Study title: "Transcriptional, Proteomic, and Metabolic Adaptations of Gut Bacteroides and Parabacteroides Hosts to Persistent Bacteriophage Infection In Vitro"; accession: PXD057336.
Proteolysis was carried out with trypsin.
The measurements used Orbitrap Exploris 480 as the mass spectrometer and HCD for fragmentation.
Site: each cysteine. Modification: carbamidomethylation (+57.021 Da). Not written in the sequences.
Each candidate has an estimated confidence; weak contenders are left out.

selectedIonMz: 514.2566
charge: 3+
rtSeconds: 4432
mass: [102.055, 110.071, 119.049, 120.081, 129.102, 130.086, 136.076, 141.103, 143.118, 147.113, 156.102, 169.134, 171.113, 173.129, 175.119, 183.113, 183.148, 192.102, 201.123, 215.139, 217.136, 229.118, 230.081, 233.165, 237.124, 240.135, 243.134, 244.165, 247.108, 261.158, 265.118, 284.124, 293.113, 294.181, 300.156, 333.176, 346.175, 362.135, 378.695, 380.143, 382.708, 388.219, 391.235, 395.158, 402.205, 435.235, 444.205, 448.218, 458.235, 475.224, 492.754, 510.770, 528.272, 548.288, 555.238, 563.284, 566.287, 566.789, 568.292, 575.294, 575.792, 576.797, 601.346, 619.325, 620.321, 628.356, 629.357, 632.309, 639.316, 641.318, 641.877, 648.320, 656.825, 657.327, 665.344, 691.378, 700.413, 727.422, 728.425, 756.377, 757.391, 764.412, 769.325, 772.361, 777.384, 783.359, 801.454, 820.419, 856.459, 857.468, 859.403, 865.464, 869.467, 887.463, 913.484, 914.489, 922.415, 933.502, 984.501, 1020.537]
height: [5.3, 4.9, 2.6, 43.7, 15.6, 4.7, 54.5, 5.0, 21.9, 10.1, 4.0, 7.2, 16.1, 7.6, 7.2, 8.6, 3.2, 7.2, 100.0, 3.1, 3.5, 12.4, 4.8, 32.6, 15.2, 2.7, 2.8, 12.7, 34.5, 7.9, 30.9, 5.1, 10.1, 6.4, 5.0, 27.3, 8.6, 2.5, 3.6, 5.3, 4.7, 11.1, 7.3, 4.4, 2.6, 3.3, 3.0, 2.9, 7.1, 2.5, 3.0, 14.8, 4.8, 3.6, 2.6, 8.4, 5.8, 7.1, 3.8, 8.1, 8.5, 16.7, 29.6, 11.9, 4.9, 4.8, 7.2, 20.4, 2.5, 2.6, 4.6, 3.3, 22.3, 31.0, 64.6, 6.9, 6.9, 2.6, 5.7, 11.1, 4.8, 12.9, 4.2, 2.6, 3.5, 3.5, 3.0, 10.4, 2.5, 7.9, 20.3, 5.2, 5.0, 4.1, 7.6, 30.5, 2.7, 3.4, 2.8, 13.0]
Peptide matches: {"DLYESIEKGDFPK": "99%"}
Calculated monoisotopic mass: 1539.7457 Da
Matched intensity: 38%
Precursor neutral mass: 1539.748 Da
Stretches of unproven order: D1-L2, G9-D10
Annotation: y1 147.113 | y2 244.165 | y3 391.235 | y5 563.284 | y6 691.378 | y7 820.419 | y8 933.502 | y9 1020.537 | y9²⁺ 510.770 | y10²⁺ 575.294 | y11²⁺ 656.825 | b2 229.118 | y1-H2O 129.102 | y1-NH3 130.086 | y7-NH3²⁺ 402.205 | y10-H2O²⁺ 566.287 | a2 201.123 | internal YES-H2O 362.135 | internal YES 380.143 | internal KGDF 448.218 | imm(E) 102.055 | imm(F) 120.081 | imm(Y) 136.076 | y10-H2O²⁺+i 566.789 | y10²⁺+i 575.792 | y11²⁺+i 657.327
Probably mixed in: FIEPADLHAEMLR/3 at m/z 514.60, with y1 175.119 | b2 261.158 | y4 548.288 | y5 619.325 | y6 756.377 | y7 869.467